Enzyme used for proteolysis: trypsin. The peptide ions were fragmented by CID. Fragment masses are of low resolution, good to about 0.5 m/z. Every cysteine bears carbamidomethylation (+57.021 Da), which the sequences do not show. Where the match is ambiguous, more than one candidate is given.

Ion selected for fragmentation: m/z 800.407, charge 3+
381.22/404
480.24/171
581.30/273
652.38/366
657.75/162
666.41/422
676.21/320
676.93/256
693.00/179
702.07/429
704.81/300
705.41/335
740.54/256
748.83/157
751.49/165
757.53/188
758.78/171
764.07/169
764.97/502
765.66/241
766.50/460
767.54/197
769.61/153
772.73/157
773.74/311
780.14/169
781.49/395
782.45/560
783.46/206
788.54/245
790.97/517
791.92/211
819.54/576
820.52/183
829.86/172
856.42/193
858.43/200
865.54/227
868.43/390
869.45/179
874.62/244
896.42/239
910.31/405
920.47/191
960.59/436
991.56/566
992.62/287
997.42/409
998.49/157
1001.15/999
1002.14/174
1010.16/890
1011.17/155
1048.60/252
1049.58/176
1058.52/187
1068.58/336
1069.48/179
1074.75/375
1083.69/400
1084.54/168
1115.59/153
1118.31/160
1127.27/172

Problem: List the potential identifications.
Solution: {"AVLVDHALTAGPGEAESEATVFSK": "99%"}

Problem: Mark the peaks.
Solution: [(381.22, "y3"), (480.24, "y4"), (581.30, "y5"), (652.38, "y6"), (666.41, "b14^2+"), (676.21, "y13^2+"), (693.00, "b15-H2O^2+"), (702.07, "b15^2+"), (704.81, "y14^2+"), (740.54, "y15^2+"), (757.53, "b16-H2O^2+"), (766.50, "b16^2+"), (781.49, "y7"), (790.97, "y16^2+"), (819.54, "b8"), (820.52, "b8 13C"), (865.54, "b18-H2O^2+"), (868.43, "y8"), (869.45, "y8 13C"), (874.62, "b18^2+"), (910.31, "b19^2+"), (920.47, "b9"), (960.59, "b20^2+"), (991.56, "b10"), (992.62, "b10 13C"), (997.42, "y9"), (998.49, "y9 13C"), (1010.16, "b21^2+"), (1048.60, "b11"), (1049.58, "b11 13C"), (1058.52, "y21^2+"), (1068.58, "y10"), (1069.48, "y10 13C"), (1083.69, "b22^2+"), (1127.27, "b23^2+")]

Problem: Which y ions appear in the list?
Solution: y3, y4, y5, y6, y7, y8, y9, y10, y13, y14, y15, y16 and y21.

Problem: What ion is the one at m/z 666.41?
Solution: Ion b14^2+ is the peak at m/z 666.41: the first 14 residues (AVLVDHALTAGPGE), charge 2+.

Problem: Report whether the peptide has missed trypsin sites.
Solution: Missed cleavages: none.